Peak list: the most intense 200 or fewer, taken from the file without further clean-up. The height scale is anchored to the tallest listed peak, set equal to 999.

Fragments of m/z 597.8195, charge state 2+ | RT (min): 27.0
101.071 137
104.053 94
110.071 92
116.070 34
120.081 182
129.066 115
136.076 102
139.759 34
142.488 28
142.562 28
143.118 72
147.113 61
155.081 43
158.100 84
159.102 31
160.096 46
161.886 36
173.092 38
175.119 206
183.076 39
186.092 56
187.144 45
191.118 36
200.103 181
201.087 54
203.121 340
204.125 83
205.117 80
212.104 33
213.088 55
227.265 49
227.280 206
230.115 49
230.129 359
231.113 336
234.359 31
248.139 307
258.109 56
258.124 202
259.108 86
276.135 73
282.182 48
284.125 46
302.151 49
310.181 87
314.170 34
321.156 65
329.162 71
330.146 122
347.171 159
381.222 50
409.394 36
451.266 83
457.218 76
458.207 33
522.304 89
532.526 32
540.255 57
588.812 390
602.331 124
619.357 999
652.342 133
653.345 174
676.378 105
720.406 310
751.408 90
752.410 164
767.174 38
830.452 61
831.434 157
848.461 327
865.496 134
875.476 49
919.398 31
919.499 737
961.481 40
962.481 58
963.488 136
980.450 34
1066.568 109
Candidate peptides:
* QFAQTPALYR (99%)
Monoisotopic mass: 1193.6193 Da; Intensity explained: 57%; Backbone bonds with an ion: 8 of 9; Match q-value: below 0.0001; Precursor neutral mass: 1193.624 Da
Marked peaks: a1 (101.071), immonium F (120.081), immonium Y (136.076), y1 (175.119), internal AQ (200.103), internal QT-H2O (212.104), internal QT (230.115), a2 (248.139), b2-H2O (258.124), b2-NH3 (259.108), b2 (276.135), internal PAL (282.182), y5(2+) (310.181), y2-NH3 (321.156), b3-H2O (329.162), b3-NH3 (330.146), b3 (347.171), y3 (451.266), b4-H2O (457.218), b4-NH3 (458.207), y4 (522.304), precursor-H2O(2+) (588.812), y5-NH3 (602.331), y5 (619.357), y6 (720.406), y7-H2O (830.452), y7-NH3 (831.434), y7 (848.461), y8 (919.499), y9 (1066.568)

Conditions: Protease: trypsin. Dissociation method: HCD.